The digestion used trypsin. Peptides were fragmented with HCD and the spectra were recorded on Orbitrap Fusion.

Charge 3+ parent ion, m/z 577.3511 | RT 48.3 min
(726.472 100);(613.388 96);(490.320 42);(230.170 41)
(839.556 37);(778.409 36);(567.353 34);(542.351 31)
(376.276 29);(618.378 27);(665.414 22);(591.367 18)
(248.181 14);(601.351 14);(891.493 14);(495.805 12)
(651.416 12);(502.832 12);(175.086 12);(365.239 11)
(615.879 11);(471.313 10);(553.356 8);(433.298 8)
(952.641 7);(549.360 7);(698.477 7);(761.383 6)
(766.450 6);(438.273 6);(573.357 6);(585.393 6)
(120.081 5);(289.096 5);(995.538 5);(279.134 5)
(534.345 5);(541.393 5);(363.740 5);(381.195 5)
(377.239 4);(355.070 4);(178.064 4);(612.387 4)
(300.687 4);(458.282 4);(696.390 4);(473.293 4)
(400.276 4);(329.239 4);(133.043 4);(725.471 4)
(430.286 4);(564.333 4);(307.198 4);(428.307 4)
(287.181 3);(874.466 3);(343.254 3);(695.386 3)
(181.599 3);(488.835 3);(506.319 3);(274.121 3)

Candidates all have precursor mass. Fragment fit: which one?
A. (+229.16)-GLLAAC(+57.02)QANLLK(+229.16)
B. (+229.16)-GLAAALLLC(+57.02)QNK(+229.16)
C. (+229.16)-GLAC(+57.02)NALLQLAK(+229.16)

(+229.16)-GLAAALLLC(+57.02)QNK(+229.16), labeled B. Matched b and y ions per candidate: 2 for A, 12 for B and 3 for C.

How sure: 0.99
Annotation: {"726.472": "b6", "613.388": "b5", "490.320": "y2", "230.170": "intact tag", "839.556": "b7", "778.409": "y4", "542.351": "b4", "376.276": "y1", "618.378": "y3", "601.351": "y3-NH3", "891.493": "y5", "471.313": "b3", "952.641": "b8", "698.477": "a6", "761.383": "y4-NH3", "585.393": "a5", "289.096": "int C(+57.02)Q", "381.195": "y4-NH3 2+", "473.293": "y2-NH3", "400.276": "b2", "133.043": "immonium C(cam)", "874.466": "y5-NH3", "274.121": "int LC(+57.02)"}